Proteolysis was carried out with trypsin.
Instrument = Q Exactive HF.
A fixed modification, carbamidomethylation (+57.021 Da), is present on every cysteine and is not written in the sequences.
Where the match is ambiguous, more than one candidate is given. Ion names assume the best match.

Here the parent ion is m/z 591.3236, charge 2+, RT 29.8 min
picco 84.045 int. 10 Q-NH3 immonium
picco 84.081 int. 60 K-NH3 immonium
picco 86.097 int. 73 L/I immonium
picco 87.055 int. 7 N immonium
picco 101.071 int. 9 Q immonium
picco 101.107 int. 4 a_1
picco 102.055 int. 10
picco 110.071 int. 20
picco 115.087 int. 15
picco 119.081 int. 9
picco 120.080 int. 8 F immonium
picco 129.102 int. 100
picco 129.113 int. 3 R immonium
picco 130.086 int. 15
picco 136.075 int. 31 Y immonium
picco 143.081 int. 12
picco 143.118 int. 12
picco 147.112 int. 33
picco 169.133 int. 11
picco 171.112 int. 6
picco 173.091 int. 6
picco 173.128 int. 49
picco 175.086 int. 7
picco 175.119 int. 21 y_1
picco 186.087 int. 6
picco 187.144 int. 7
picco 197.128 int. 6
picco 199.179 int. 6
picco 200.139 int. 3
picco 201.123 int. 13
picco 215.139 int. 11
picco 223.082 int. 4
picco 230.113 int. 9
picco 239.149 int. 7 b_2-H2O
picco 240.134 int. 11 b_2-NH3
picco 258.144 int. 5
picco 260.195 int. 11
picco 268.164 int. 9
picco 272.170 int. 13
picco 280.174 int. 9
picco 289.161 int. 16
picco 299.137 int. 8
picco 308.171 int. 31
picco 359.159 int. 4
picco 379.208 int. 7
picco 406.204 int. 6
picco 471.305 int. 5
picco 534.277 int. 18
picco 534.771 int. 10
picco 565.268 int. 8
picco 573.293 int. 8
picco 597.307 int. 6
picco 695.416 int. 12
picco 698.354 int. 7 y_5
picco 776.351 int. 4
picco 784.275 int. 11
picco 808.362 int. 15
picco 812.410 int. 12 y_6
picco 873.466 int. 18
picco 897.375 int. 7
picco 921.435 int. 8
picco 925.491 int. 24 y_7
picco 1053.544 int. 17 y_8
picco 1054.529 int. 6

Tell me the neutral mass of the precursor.
1180.633 Da, the result of (m/z minus 1.00728) times 2.

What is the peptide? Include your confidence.
#1 KQINNVFYR | 99%

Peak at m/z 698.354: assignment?
mz=698.354; ion=y_5; description=the last 5 residues (NVFYR), charge 1+

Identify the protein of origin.
Dynein axonemal light chain 1 (A0A7M7QG83), residues 260 to 268 (other genes whose proteins hold it: 20).

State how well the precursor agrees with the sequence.
The expected m/z is 591.3249, making the error -2.2 ppm.